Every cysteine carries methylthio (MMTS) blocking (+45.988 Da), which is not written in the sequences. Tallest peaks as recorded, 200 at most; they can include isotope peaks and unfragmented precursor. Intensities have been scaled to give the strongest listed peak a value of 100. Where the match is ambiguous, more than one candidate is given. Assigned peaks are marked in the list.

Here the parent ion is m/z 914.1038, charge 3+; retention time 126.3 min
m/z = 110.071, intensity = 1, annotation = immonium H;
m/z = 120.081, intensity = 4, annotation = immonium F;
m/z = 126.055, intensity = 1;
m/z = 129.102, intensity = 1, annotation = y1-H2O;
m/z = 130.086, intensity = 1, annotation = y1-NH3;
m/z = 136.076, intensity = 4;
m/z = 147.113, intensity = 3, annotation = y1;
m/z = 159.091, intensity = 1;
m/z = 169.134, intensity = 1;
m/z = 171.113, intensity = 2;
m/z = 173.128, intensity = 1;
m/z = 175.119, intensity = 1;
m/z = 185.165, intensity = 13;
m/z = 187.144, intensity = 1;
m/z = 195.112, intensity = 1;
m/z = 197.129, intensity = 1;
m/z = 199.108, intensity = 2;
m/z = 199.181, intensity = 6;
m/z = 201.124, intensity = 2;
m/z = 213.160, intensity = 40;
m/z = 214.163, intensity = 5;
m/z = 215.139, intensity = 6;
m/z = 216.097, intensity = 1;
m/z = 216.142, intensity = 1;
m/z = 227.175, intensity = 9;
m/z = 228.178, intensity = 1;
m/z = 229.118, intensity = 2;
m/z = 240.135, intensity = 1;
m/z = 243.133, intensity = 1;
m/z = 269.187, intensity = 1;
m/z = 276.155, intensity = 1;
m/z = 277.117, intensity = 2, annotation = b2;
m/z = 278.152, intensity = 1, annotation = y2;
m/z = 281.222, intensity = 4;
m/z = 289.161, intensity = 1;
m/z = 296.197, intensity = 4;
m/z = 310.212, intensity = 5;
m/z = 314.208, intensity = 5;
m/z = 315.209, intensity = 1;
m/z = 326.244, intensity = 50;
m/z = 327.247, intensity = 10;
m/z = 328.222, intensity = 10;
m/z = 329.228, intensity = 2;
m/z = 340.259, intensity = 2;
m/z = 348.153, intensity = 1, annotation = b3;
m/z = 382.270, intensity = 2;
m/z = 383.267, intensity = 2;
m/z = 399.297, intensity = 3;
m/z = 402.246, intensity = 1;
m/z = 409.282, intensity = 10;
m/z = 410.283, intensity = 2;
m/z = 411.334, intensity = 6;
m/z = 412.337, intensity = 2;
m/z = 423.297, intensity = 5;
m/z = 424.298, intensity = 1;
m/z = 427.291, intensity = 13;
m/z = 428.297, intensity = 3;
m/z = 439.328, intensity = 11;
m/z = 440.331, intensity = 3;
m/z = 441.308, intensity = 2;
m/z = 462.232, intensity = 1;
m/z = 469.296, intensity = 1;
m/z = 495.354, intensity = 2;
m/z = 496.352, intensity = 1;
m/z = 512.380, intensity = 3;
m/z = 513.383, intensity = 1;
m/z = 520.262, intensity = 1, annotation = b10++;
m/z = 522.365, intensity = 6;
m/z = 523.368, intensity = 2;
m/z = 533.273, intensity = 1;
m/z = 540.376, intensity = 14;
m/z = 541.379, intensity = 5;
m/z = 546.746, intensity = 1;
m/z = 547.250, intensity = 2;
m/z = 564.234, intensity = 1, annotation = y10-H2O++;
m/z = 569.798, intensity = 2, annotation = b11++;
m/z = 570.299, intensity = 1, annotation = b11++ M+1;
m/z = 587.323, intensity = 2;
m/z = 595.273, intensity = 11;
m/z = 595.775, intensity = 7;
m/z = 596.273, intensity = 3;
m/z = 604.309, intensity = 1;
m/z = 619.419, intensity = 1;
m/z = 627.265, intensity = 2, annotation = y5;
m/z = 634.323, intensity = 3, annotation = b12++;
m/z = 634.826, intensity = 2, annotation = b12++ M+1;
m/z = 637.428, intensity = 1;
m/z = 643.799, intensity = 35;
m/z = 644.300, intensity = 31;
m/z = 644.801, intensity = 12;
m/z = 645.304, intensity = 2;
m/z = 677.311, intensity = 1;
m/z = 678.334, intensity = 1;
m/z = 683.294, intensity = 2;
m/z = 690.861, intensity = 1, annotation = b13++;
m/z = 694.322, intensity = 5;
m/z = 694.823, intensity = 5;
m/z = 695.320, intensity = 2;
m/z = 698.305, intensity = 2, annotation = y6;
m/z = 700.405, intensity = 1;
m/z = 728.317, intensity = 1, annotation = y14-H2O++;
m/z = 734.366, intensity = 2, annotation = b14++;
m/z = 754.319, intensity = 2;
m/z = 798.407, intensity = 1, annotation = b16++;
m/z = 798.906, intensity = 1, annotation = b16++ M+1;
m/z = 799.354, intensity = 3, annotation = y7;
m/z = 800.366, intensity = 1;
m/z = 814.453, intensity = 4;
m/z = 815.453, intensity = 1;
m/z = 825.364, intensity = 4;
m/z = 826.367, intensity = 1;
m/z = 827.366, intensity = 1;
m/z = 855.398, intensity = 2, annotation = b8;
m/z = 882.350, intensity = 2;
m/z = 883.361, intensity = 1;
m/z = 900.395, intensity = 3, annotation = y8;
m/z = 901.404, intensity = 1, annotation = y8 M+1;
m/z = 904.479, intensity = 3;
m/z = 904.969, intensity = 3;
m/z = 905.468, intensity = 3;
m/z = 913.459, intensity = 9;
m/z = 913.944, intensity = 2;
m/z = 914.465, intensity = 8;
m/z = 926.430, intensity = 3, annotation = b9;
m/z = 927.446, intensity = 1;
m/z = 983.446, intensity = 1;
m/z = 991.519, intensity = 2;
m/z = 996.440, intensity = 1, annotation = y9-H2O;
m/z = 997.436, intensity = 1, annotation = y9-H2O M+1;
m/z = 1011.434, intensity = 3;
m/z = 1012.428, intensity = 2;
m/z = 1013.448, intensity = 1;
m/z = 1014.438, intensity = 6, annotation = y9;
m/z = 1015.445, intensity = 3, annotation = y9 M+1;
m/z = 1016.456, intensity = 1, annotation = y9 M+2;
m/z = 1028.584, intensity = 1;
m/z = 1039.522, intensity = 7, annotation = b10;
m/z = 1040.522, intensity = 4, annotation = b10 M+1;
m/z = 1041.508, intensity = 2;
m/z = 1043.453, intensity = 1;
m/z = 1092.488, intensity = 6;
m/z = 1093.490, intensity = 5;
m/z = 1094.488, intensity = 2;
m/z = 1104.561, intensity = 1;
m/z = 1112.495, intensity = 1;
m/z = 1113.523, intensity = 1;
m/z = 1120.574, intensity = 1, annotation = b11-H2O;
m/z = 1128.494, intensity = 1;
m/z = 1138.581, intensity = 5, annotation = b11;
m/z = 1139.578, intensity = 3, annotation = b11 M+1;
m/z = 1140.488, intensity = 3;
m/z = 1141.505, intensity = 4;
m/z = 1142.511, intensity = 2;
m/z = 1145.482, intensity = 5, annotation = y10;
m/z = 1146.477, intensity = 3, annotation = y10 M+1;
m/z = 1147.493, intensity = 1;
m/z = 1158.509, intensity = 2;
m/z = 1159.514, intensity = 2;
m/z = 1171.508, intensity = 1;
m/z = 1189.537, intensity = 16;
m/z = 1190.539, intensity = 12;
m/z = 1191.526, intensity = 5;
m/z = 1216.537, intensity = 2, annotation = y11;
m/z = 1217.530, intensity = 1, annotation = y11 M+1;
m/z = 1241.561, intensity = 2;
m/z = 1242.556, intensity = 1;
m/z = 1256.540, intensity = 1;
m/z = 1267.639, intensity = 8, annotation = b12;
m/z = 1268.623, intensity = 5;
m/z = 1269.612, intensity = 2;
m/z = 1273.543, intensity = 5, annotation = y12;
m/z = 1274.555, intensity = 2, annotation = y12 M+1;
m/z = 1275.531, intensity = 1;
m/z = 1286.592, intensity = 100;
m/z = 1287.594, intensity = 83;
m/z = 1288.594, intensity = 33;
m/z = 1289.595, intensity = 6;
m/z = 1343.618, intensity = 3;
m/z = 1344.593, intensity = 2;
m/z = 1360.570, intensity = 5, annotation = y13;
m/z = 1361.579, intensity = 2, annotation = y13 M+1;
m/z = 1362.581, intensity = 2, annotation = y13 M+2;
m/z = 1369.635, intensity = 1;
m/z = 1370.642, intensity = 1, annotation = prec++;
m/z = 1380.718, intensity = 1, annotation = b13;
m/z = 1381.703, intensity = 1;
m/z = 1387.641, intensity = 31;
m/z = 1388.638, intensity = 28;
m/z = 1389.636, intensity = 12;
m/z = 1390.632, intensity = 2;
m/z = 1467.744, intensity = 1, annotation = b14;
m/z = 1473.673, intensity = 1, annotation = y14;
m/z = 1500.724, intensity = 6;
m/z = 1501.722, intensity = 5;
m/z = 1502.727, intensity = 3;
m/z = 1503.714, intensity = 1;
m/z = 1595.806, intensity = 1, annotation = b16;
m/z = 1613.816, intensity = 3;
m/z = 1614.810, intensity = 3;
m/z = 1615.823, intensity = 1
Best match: FEALAAHDALVELSGAMNTTACSLMK, fairly high
Chemical formula: C116H190N30O38S4
Explained intensity: 12%
Bonds covered: 18 of 25
From protein: Fumarate hydratase, mitochondrial (Fh, P14408)
Position in protein: 309-334

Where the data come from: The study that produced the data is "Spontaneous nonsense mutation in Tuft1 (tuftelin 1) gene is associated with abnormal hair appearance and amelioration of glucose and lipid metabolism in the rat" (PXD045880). Organism: Rattus norvegicus. The sample: strain: BXH6 recombinant inbred; material: liver; genotype: wild type. Proteolytic enzyme: trypsin. MS instrument: Orbitrap Exploris 480 | fragmentation: HCD.